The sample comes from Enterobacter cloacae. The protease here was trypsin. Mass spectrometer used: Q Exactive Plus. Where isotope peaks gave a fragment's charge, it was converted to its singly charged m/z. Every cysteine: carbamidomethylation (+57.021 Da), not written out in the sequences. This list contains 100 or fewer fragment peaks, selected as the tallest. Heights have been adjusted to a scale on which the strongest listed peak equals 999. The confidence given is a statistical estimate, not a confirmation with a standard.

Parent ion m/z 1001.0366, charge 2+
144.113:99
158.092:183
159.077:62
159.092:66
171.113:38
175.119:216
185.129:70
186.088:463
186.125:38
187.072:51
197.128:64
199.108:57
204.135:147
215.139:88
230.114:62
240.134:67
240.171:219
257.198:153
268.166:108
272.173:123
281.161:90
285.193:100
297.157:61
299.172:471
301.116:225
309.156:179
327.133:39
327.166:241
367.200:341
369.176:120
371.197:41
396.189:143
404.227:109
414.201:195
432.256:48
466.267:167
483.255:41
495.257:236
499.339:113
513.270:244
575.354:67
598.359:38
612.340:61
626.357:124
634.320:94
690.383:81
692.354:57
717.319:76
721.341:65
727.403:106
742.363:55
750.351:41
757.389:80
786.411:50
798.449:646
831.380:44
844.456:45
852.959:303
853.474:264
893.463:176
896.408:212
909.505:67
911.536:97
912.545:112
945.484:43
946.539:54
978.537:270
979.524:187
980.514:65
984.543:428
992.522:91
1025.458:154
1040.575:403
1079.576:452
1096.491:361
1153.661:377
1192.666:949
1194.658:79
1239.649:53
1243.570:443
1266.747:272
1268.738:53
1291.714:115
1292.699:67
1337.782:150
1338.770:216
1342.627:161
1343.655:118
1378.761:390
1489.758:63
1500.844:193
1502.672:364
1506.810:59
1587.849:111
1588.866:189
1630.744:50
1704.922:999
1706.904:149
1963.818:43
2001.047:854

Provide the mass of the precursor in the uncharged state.
(m/z − 1.00728) × 2 = 2000.059 Da.

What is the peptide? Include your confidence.
GENISYALLEIPSDKVPR 0.99

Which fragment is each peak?
y1 = 175.119, y2 = 272.173, y4 = 499.339, y7 = 798.449, y8 = 911.536, y9 = 1040.575, y10 = 1153.661, y11 = 1266.747, y12 = 1337.782, y13 = 1500.844, b2 = 187.072, b3 = 301.116, b4 = 414.201, y1-17 = 158.092, b4-18 = 396.189, b7-18 = 717.319, b8-17 = 831.380, a2 = 159.077, p-17^2 = 992.522, y8+i = 912.545

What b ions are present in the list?
b2, b3 and b4.

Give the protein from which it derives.
Polyphosphate kinase (ppk1, A0A7H8UFK8), residues 164 to 181.

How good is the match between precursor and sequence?
Theoretical m/z 1001.0362; mass error +0.4 ppm.

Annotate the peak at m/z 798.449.
For m/z 798.449, the assignment is y7: the last 7 residues (PSDKVPR), charge 1+.